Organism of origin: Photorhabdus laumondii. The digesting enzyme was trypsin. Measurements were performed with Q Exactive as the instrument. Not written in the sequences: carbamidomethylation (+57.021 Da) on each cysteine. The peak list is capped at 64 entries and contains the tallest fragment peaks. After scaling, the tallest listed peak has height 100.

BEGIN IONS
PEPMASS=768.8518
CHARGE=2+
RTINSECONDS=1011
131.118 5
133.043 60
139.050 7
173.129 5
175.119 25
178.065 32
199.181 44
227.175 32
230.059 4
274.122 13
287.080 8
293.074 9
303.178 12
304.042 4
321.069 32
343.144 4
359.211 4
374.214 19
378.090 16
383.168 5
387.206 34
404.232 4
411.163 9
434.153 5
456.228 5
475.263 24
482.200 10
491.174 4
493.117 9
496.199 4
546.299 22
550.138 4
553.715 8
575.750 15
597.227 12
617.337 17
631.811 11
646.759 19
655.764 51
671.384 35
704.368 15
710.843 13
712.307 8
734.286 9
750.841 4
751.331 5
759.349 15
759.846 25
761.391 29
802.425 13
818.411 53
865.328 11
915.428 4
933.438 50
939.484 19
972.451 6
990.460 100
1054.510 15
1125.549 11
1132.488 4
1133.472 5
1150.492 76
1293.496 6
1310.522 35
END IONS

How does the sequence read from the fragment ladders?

For the precursor at m/z 768.8518 in charge state 2+, the neutral mass is 1535.689 Da.

The y series goes from the C-terminus, and its starting value is water plus a proton (19.018):
y1 175.119: +156.101 = R
y2 303.178: +128.059 = Q
y3 374.214: +71.036 = A
y4 475.263: +101.049 = T
y5 546.299: +71.036 = A
y6 617.337: +71.038 = A
y7 704.368: +87.031 = S
y8 761.391: +57.023 = G
y9 818.411: +57.020 = G
y10 933.438: +115.027 = a gap consistent with D
y11 990.460: +57.022 = G
y12 1150.492: +160.032 = C(+57.02)
y13 1310.522: +160.030 = C(+57.02)
Taking the last y ion from MH+ leaves 226.17 = a gap consistent with L/I + L/I

b ladder, starting at 1.007 for a proton, read from the N-terminus:
b2 227.175: +226.168 = a gap consistent with L/I + L/I
b3 387.206: +160.031 = C(+57.02)

Putting the steps together: [gap 226.168]CCG[gap 115.027]GGSAATAQR. This is not a full sequence.

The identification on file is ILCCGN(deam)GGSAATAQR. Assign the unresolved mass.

226.168 = IL (calculated 226.168)
115.027 = N(deam) (calculated 115.027)
Whole peptide: calculated 1535.682 Da, measured 1535.689.

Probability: 0.99
Fragment matches: 133.043 (imm C(cam)), 175.119 (y1), 199.181 (a2), 227.175 (b2), 274.122 (internal LC), 293.074 (internal CC-28), 303.178 (y2), 321.069 (internal CC), 359.211 (a3), 374.214 (y3), 378.090 (internal CCG), 387.206 (b3), 434.153 (internal LCC), 475.263 (y4), 491.174 (internal LCCG), 493.117 (internal CCGN(deam)), 546.299 (y5), 575.750 (y12(2+)), 617.337 (y6), 646.759 (y13-18(2+)), 655.764 (y13(2+)), 704.368 (y7), 712.307 (y14(2+)), 759.846 (precursor-18(2+)), 761.391 (y8), 818.411 (y9), 915.428 (y10-18), 933.438 (y10), 972.451 (y11-18), 990.460 (y11), 1132.488 (y12-18), 1133.472 (y12-17), 1150.492 (y12), 1293.496 (y13-17), 1310.522 (y13)